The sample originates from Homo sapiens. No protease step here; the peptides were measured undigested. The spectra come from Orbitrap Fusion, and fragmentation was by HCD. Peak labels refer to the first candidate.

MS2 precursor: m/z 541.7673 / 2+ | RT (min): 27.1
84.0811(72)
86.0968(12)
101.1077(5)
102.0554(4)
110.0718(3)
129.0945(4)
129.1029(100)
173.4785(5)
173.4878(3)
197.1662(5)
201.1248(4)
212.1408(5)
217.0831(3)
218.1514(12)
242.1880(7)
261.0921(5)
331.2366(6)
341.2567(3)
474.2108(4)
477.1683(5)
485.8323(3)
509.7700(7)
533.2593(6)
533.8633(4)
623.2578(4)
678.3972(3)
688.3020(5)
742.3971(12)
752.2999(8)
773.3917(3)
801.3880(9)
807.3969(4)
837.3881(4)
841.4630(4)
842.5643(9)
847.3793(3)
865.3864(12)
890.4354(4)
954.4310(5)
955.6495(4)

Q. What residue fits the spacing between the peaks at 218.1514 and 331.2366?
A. gap=113.0852; residue=leucine or isoleucine (L/I); residue mass=113.0841

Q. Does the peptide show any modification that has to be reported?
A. Yes, the following: oxidation on M2.

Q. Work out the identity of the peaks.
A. 84.0811 is imm(K-NH3), 86.0968 is imm(L/I), 101.1077 is a1, 102.0554 is imm(E), 201.1248 is y2-NH3, 212.1408 is b2-CH4SO, 218.1514 is y2, 331.2366 is y3, 477.1683 is internal-SEME, 509.7700 is p-CH4SO^2+, 533.2593 is p-NH3^2+, 623.2578 is b5, 688.3020 is b6-CH4SO, 752.2999 is b6, 801.3880 is b7-CH4SO, 807.3969 is y7, 837.3881 is a7, 847.3793 is b7-H2O, 865.3864 is b7, 890.4354 is y8-CH4SO, 954.4310 is y8

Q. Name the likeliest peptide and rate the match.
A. KM[Oxidation]SEMELKA
Est. probability: 0.95

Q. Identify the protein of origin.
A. Protein PRRC2C (PRRC2C, Q9Y520), residues 2654 to 2662.

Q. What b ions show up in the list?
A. b5, b6 and b7.

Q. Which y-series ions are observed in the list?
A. y2, y3, y7 and y8.

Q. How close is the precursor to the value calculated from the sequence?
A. The mass error is +4.9 ppm, as the calculated m/z is 541.7647.